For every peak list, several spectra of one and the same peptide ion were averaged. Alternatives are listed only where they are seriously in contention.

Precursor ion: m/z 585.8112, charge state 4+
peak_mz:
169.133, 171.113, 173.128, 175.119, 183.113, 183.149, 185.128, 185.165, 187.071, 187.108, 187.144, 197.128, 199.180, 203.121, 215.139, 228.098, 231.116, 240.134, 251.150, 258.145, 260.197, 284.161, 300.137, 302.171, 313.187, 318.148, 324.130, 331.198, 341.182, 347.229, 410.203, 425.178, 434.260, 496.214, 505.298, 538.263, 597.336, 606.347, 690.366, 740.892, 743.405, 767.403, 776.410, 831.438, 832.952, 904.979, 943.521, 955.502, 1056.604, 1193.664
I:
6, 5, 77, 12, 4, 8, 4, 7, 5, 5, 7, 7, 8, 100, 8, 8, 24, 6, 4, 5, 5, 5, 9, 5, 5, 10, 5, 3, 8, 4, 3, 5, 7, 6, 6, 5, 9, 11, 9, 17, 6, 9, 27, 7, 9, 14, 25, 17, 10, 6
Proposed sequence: MVSLTGSIATGEHIISHTASSIK
P(correct): 0.99
Could also be: -
Modifications: none | From protein: Gamma-aminobutyraldehyde dehydrogenase (patD, P77674) | Protein positions: 219-241
Matched peaks: 185.128 int(IA), 187.071 int(GE), 187.108 int(VS), 187.144 int(LT-CO), 197.128 int(LT-H2O), 203.121 a2, 215.139 int(LT), 231.116 b2, 240.134 int(GSI-H2O), 251.150 int(HI), 258.145 int(GSI), 260.197 y2, 284.161 int(SLT-H2O), 300.137 b3-H2O, 302.171 int(SLT), 318.148 b3, 324.130 int(GEH), 347.229 y3, 425.178 int(TGEH), 434.260 y4, 505.298 y5, 597.336 y11 2+, 606.347 y6, 690.366 y13 2+, 740.892 y14 2+, 743.405 y7, 767.403 y15-H2O 2+, 776.410 y15 2+, 832.952 y16 2+, 904.979 y18 2+, 943.521 y9, 955.502 y19 2+, 1056.604 y10, 1193.664 y11

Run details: Sample from Escherichia coli. The data were collected using HCD fragmentation.